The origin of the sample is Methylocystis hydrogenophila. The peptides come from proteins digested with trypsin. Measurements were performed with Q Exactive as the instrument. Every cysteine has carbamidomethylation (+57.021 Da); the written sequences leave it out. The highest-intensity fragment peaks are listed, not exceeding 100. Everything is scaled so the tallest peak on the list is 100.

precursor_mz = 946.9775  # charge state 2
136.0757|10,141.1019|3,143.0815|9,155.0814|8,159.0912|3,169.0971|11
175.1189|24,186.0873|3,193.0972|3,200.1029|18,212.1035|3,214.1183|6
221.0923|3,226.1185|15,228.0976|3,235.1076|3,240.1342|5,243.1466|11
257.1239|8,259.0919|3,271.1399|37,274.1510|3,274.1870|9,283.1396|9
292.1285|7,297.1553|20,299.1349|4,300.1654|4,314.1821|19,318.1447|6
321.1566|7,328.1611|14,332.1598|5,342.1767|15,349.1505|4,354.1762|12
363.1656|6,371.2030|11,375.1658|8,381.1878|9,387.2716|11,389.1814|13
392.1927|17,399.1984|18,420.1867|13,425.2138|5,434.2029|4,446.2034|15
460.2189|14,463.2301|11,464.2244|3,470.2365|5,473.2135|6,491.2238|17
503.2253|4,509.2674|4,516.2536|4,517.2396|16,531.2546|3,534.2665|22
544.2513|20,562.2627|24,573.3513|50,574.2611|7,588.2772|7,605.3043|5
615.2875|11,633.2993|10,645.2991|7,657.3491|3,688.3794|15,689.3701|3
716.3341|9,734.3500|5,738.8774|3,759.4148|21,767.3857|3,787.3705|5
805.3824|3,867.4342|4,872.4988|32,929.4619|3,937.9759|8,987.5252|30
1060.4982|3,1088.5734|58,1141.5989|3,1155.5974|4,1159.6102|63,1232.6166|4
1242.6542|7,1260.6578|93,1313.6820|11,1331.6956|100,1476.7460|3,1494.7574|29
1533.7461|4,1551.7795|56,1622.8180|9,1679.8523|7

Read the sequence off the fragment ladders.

The precursor is at m/z 946.9775, its charge is 2+, and its neutral mass is 1891.940 Da.

Beginning at water plus a proton (19.018), read the y ions from the C-terminus:
y1 175.1189: +156.1011 = R
y2 274.1870: +99.0681 = V
y3 387.2716: +113.0846 = L/I
y4 573.3513: +186.0797 = W
y5 688.3794: +115.0281 = D
y6 759.4148: +71.0354 = A
y7 872.4988: +113.0840 = L/I
y8 987.5252: +115.0264 = D
y9 1088.5734: +101.0482 = T
y10 1159.6102: +71.0368 = A
y11 1260.6578: +101.0476 = T
y13 1494.7574: +234.0996 = a gap consistent with A + Y, or F + S, or H + P
y14 1551.7795: +57.0221 = G
y15 1622.8180: +71.0385 = A
y16 1679.8523: +57.0343 = G
Intact peptide (MH+) less the final y ion: 213.10 = a gap consistent with N + V

The b-ion series, read from the N-terminus, with a start of 1.007 (one proton):
b2 143.0815: +142.0742 = possibly A + A
b3 214.1183: +71.0368 = A
b4 271.1399: +57.0216 = G
b5 342.1767: +71.0368 = A
b6 399.1984: +57.0217 = G
b8 633.2993: +234.1009 = a gap consistent with A + Y, or F + S, or H + P
b9 734.3500: +101.0507 = T
b10 805.3824: +71.0324 = A

From these steps alone: <gap 142.0742>AGAG<gap 234.1009>TATDLADWLVR. L = Leu or Ile.

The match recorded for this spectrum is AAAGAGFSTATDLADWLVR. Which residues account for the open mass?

The gap of 142.0742 is AA, calculated 142.074.
The gap of 234.1009 is FS, calculated 234.100.
Total: 1891.943 Da calculated, 1891.940 Da from the precursor.

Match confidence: secure
Identified fragments: 143.0815 = b2; 159.0912 = W immonium; 175.1189 = y1; 186.0873 = int GAG; 200.1029 = int AAG; 214.1183 = b3; 235.1076 = int FS; 243.1466 = a4; 257.1239 = int AGAG; 271.1399 = b4; 274.1870 = y2; 292.1285 = int GFS; 314.1821 = a5; 342.1767 = b5; 363.1656 = int AGFS; 371.2030 = a6; 381.1878 = b6-H2O; 387.2716 = y3; 399.1984 = b6; 573.3513 = y4; 605.3043 = a8; 615.2875 = b8-H2O; 633.2993 = b8; 688.3794 = y5; 716.3341 = b9-H2O; 734.3500 = b9; 738.8774 = y13-H2O²⁺; 759.4148 = y6; 767.3857 = y14-H2O²⁺; 787.3705 = b10-H2O; 805.3824 = b10; 867.4342 = y17-NH3²⁺; 872.4988 = y7; 937.9759 = parent-H2O²⁺; 987.5252 = y8; 1088.5734 = y9; 1141.5989 = y10-H2O; 1159.6102 = y10; 1242.6542 = y11-H2O; 1260.6578 = y11; 1476.7460 = y13-H2O; 1494.7574 = y13; 1551.7795 = y14; 1622.8180 = y15; 1679.8523 = y16